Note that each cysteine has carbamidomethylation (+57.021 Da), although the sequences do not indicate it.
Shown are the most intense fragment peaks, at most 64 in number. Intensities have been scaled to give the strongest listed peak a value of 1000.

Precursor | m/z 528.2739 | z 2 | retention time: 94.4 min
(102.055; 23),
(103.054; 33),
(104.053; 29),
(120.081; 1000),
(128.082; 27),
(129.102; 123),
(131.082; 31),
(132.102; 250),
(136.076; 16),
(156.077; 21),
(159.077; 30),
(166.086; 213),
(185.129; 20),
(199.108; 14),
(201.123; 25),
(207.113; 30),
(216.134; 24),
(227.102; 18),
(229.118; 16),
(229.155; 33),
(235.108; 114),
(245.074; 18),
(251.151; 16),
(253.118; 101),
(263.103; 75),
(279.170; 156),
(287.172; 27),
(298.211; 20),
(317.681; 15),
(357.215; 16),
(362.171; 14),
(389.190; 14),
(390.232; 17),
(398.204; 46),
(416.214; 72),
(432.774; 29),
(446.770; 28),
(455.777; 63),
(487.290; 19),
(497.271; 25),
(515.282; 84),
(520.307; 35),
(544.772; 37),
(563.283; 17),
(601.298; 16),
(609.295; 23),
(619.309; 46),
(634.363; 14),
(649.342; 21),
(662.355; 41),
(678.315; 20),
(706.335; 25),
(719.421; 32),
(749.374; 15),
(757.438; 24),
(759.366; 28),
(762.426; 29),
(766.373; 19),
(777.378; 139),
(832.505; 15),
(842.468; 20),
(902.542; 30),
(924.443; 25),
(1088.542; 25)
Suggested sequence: ASKEVFDFL
Match probability: 0.99
Monoisotopic mass: 1054.5335 Da
Precursor mass error: -0.3 ppm
Backbone bonds with an ion: 7 of 8
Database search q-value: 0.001
Observed mass: 1054.533 Da
Termini: one end was not made by the enzyme
Stretches of unproven order: A1-S2
Assigned peaks: 132.102 [y1]; 279.170 [y2]; 159.077 [b2]; 287.172 [b3]; 416.214 [b4]; 515.282 [b5]; 662.355 [b6]; 777.378 [b7]; 389.190 [b7^2+]; 924.443 [b8]; 398.204 [b4-18]; 497.271 [b5-18]; 759.366 [b7-18]; 131.082 [a2]; 487.290 [a5]; 201.123 [internal-EV-28]; 216.134 [internal-SK]; 229.118 [internal-EV]; 235.108 [internal-FD-28]; 263.103 [internal-FD]; 357.215 [internal-KEV]; 362.171 [internal-VFD]; 102.055 [imm(E)]; 120.081 [imm(F)]

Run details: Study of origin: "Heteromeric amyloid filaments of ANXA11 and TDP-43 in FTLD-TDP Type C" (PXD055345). Taxon: Homo sapiens. Recorded for this sample: material: prefrontal cortex, sarkosyl-insoluble filament extract; clinical group: FTLD-TDP type C; extract: sarkosyl-insoluble, chymotrypsin digest; fraction: 3. Proteolysis was carried out with chymotrypsin. Note that the data were acquired on Q Exactive Plus with HCD fragmentation.